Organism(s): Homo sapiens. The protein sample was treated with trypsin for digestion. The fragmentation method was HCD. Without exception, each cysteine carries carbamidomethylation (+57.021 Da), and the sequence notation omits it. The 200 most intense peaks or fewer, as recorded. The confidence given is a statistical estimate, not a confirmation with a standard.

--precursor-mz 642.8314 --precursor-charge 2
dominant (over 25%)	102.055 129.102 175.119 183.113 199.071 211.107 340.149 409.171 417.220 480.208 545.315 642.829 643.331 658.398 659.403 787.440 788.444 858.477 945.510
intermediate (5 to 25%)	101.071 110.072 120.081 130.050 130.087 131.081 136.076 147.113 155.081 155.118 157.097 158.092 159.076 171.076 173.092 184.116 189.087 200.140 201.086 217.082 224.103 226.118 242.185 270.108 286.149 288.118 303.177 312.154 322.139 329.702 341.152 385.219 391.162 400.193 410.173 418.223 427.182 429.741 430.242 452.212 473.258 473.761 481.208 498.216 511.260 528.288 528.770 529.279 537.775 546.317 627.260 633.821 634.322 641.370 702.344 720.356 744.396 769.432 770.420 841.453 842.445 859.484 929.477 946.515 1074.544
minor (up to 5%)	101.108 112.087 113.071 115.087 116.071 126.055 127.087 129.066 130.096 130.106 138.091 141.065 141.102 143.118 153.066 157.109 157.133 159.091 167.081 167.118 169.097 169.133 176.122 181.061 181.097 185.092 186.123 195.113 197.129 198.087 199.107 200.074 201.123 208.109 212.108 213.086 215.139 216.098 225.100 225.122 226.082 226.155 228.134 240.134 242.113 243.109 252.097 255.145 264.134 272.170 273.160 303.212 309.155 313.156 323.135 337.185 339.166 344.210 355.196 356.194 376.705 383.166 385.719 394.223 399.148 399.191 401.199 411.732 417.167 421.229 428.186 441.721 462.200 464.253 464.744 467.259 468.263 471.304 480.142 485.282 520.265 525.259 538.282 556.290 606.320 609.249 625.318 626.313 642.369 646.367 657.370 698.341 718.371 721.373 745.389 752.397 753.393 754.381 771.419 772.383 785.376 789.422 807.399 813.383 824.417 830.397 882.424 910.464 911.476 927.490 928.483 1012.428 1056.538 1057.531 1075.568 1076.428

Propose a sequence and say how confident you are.
[-17.0265]-QVESAELKNQR (99%)

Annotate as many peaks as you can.
| m/z | ion |
|---|---|
| 101.07 | immonium Q |
| 101.11 | immonium K |
| 102.06 | immonium E |
| 112.09 | immonium R-17 |
| 131.08 | int(SA-28) |
| 141.07 | int(SA-18) |
| 157.11 | y1-18 |
| 158.09 | y1-17 |
| 159.08 | int(SA) |
| 173.09 | int(AE-28) |
| 175.12 | y1 |
| 176.12 | y1 13C |
| 183.11 | a2 |
| 184.12 | a2 13C |
| 189.09 | int(ES-28) |
| 199.07 | int(ES-18) |
| 200.07 | int(ES-18) 13C |
| 201.09 | int(AE) |
| 211.11 | b2 |
| 212.11 | b2 13C |
| 217.08 | int(ES) |
| 242.19 | int(LK) |
| 243.11 | int(NQ) |
| 270.11 | int(ESA-18) |
| 286.15 | y2-17 |
| 288.12 | int(ESA) |
| 303.18 | y2 |
| 312.15 | a3 |
| 313.16 | a3 13C |
| 322.14 | b3-18 |
| 329.70 | y5^2 |
| 340.15 | b3 |
| 341.15 | b3 13C |
| 385.22 | y6-18^2 |
| 385.72 | y6-18^2 13C |
| 394.22 | y6^2 |
| 400.19 | y3-17 |
| 401.20 | int(SAEL) |
| 409.17 | b4-18 |
| 410.17 | b4-18 13C |
| 417.22 | y3 |
| 418.22 | y3 13C |
| 421.23 | y7-17^2 |
| 427.18 | b4 |
| 428.19 | b4 13C |
| 429.74 | y7^2 |
| 430.24 | y7^2 13C |
| 464.25 | y8-18^2 |
| 464.74 | y8-17^2 |
| 473.26 | y8^2 |
| 473.76 | y8^2 13C |
| 480.21 | b5-18 |
| 481.21 | b5-18 13C |
| 498.22 | b5 |
| 528.29 | y4-17 |
| 528.77 | y9-18^2 |
| 537.78 | y9^2 |
| 538.28 | y9^2 13C |
| 545.32 | y4 |
| 546.32 | y4 13C |
| 609.25 | b6-18 |
| 627.26 | b6 |
| 633.82 | precursor-18^2 |
| 634.32 | precursor-17^2 |
| 642.83 | precursor^2 |
| 643.33 | precursor^2 13C |
| 658.40 | y5 |
| 659.40 | y5 13C |
| 769.43 | y6-18 |
| 770.42 | y6-17 |
| 771.42 | y6-17 13C |
| 787.44 | y6 |
| 788.44 | y6 13C |
| 841.45 | y7-17 |
| 858.48 | y7 |
| 859.48 | y7 13C |
| 927.49 | y8-18 |
| 945.51 | y8 |
| 946.52 | y8 13C |
| 1056.54 | y9-18 |
| 1074.54 | y9 |

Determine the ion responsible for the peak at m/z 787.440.
At m/z 787.440: y6, corresponding to the last 6 residues (ELKNQR), charge 1+.

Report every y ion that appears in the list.
y1, y2, y3, y4, y5, y6, y7, y8 and y9.

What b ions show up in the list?
b2, b3, b4, b5 and b6.

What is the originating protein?
Mitotic spindle assembly checkpoint protein MAD1 (MAD1L1, Q9Y6D9), residues 607 to 617.